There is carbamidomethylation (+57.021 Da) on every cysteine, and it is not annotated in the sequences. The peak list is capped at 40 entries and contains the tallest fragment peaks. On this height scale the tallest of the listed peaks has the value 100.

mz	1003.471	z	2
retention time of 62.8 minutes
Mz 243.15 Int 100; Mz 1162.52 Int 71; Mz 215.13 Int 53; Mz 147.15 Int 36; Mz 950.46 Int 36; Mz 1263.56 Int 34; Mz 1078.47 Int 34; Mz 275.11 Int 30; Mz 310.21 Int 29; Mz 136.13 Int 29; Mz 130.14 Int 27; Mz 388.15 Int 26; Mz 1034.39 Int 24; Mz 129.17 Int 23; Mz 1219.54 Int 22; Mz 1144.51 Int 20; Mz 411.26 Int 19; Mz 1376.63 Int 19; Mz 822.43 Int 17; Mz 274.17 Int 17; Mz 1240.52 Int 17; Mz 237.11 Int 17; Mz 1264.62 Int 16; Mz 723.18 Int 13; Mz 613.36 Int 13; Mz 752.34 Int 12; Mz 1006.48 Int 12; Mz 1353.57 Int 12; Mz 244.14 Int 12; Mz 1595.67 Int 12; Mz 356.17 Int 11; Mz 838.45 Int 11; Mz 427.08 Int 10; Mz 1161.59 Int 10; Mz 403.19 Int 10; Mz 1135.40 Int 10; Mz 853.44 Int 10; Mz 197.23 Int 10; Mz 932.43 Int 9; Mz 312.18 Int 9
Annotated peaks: 147.15 = y1 +K, 310.21 = y2 +Y, 411.26 = y3 +T, 1162.52 = y10, 1263.56 = y11 +T, 1376.63 = y12 +L, 243.15 = b2 +LE, 356.17 = b3 +I, 1078.47 = b9, 1595.67 = b14, 129.17 = y1-18, 130.14 = y1-17, 1144.51 = y10-18, 1161.59 = b10-18, 215.13 = a2, 613.36 = y5 or b5-17, 136.13 = immonium Y, 1264.62 = y11 M+1
Match: LEICNLTPDTLTSDTYK with a sodium ion in place of a proton (+21.982 Da) (unlocalised)
Est. probability: 90%
Organism: Homo sapiens
Measured neutral mass: 2004.927 Da

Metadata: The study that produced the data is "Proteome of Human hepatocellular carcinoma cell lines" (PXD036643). Source organism: Homo sapiens. The sample: run type: fraction series; strain: HCCLM3; material: cultured cells; health: hepatocellular carcinoma; medium: DMEM with 10% fetal bovine serum; extract: whole-cell lysate tryptic peptides, high-pH reversed-phase fractionated; fraction: 4. Cleaved with trypsin. The peptide ions were fragmented by HCD; the mass spectrometer was Q Exactive HF. Fragment tolerance: 0.5 m/z.